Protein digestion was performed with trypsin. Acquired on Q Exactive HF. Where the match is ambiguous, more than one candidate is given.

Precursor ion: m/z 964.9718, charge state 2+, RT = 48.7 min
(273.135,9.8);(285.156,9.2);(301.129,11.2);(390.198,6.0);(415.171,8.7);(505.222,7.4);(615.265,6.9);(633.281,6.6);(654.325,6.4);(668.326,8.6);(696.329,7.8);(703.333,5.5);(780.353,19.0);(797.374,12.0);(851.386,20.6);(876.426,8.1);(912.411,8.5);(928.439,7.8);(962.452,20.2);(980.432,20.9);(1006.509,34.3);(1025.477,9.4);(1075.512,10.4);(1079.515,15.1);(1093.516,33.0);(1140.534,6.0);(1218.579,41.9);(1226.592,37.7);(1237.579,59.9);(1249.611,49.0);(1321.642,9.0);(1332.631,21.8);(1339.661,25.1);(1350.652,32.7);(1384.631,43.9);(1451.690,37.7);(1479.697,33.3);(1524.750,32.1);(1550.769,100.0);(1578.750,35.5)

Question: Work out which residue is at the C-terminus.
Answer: Lysine, symbol K.

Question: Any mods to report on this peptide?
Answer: Yes, it carries deamidation on N10.

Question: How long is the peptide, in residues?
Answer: 17 amino acid residues.

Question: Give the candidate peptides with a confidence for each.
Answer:
- ANVFIFPDLN[Deamidated]TGNNTYK: 0.98

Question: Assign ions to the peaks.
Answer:
285.156	b(3)
696.329	y(6)
780.353	y(7)-NH3
797.374	y(7)
912.411	y(8)
1025.477	y(9)
1140.534	y(10)
1237.579	y(11)
1384.631	y(12)
1479.697	y(13)-H2O

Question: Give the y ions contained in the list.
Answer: y6, y7, y8, y9, y10, y11 and y12.

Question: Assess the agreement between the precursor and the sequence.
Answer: Error in ppm: -1.3 (calculated m/z 964.9731).